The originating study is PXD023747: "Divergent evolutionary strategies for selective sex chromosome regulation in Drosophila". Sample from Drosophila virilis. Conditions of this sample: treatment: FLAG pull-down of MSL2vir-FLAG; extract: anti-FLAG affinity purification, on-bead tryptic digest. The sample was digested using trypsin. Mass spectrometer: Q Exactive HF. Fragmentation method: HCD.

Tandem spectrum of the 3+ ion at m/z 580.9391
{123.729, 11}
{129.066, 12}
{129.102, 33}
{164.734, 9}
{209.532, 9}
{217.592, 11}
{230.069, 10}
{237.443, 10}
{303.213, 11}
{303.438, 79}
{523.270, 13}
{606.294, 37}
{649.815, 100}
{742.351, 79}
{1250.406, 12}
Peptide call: GAEGQSGGTTESRPHGGR [90%]
Molecular formula: C67H109N27O28; Mass error: +1.1 ppm; Explained intensity: 55%; Backbone bonds with an ion: 5 of 17; Protein: La-related protein 1 (Dvir\GJ24490, B4LYK3); Location: 593-610; Protein's organism: Drosophila virilis; Observed mass: 1739.795 Da
Matched peaks:
523.270	y5
606.294	y12++
649.815	y13++
742.351	y15++
129.066	b2